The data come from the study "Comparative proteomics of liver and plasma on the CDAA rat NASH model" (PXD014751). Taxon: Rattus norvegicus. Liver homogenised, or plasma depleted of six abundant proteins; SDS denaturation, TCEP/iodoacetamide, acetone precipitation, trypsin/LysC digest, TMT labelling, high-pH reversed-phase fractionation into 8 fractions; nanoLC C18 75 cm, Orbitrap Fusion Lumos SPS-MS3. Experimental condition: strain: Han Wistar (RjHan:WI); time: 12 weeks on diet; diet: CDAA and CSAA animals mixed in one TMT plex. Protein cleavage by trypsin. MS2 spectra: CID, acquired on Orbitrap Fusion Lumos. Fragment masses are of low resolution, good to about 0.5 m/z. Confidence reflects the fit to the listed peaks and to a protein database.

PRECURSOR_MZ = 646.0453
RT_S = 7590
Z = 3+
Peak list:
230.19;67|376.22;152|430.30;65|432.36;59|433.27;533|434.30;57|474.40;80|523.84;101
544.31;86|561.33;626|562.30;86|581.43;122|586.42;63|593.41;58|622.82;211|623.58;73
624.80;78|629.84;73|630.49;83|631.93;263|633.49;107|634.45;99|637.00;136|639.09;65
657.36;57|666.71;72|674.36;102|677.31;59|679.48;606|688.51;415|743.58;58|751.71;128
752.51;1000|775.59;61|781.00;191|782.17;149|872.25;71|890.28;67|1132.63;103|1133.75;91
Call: [+229.1629]-HPSSLPVVDTLQGK[+229.1629], 0.99
PTMs: a TMT 6/10/11-plex tag on the N-terminus and a TMT 6/10/11-plex tag on K14; Monoisotopic mass: 1935.1195 Da; Bond coverage: 8 of 13; Measured neutral mass: 1935.114 Da; Order taken from the database: H1-L5, P6-V7
Fragment ions: y(1) = 376.22 | y(2) = 433.27 | y(2) isotope = 434.30 | b(7)++ = 474.40 | b(8)++ = 523.84 | y(3)-NH3 = 544.31 | y(3) = 561.33 | y(3) isotope = 562.30 | b(9)++ = 581.43 | y(9)++ = 593.41 | b(10)-H2O++ = 622.82 | b(10)++ = 631.93 | y(4)-NH3 = 657.36 | y(4) = 674.36 | b(11)-H2O++ = 679.48 | b(11)++ = 688.51 | b(12)-H2O++ = 743.58 | b(12)++ = 752.51 | y(5) = 775.59 | b(13)++ = 781.00